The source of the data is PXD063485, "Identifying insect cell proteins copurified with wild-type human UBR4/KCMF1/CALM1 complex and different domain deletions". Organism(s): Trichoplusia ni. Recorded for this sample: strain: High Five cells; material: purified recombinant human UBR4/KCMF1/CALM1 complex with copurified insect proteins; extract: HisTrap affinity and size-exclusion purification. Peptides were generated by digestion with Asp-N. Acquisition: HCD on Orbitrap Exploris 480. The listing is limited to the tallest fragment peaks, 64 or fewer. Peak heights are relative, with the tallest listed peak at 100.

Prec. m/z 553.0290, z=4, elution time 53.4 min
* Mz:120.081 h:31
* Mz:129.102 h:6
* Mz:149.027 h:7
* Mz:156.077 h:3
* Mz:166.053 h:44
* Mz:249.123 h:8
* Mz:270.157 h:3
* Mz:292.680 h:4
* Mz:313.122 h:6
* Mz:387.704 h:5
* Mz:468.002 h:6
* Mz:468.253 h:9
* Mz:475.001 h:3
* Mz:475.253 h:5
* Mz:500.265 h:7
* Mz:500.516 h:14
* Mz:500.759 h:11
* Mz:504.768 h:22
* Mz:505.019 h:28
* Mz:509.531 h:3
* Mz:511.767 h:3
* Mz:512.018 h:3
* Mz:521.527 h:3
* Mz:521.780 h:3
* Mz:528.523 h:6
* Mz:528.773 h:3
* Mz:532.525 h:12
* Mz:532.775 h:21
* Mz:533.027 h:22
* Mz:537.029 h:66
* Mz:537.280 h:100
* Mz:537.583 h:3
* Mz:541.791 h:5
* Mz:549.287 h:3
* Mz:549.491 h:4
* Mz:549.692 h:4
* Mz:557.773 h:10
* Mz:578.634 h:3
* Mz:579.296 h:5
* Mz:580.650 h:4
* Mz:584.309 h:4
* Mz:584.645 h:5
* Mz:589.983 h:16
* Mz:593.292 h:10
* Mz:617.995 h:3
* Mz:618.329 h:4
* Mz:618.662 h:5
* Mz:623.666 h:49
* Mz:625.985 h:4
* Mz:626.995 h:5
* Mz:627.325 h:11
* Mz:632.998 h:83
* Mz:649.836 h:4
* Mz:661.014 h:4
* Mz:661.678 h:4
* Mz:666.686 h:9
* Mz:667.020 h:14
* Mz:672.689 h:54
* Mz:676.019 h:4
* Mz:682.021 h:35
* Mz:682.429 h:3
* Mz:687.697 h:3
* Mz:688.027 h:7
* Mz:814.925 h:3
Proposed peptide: (ac)-ARYGQRPENALKRANEFM(ox) (prob. 0.99)
Modifications: acetylation on the N-terminus and oxidation on M18; Chemical formula: C94H149N31O29S; Precursor mass error: +0.5 ppm; Explained intensity: 50%; Bond coverage: 8 of 17; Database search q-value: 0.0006; Source protein: Eukaryotic translation initiation factor 3 subunit A (LOC113502878, A0A7E5WI27); Species: Trichoplusia ni
Fragment assignments:
120.08 → imm. F
166.05 → y1
249.12 → y2-CH4SO
270.16 → b2
313.12 → y2
387.70 → b6^2+
537.03 → parent-CH4SO^4+
537.28 → parent-CH4SO^4+ isotope
557.77 → b9^2+
589.98 → b15^3+
593.29 → b10^2+
633.00 → b16^3+
649.84 → b11^2+
682.02 → b17^3+